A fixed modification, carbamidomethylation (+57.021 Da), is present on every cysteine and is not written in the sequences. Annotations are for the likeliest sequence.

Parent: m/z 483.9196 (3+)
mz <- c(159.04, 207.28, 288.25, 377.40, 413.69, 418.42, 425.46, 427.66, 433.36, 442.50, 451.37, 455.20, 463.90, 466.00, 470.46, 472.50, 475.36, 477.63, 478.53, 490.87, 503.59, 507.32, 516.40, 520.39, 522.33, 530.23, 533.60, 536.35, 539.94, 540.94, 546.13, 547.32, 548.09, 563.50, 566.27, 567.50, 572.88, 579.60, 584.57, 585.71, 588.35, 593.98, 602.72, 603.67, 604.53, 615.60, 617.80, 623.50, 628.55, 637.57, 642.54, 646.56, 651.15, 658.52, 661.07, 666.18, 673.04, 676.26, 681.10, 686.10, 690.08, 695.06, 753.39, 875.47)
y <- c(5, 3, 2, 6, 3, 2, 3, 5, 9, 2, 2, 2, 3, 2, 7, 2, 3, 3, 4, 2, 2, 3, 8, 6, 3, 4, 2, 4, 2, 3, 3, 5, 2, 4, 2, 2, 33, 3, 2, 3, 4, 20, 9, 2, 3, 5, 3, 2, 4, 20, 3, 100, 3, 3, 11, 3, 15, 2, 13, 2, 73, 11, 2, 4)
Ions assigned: 547.32: y5; 676.26: y6 +E; 875.47: y8 +AQ; 572.88: y10^2 +LR; 646.56: y11^2 +F; 690.08: y12^2 +S; 159.04: b2 +AS; 673.04: b12^2; 637.57: y11-H2O^2; 681.10: y12-H2O^2
Interpretation: ASFLRAQERVADS - 99%
Mods: none
Molecular formula: C61H100N20O21
Precursor mass error: -0.2 ppm
Cleavages seen: 7 of 12

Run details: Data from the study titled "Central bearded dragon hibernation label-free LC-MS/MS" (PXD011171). The sample analysed here came from Pogona vitticeps. The digesting enzyme was trypsin. MS instrument: Orbitrap Fusion Lumos. Fragment m/z values are accurate only to about 0.5.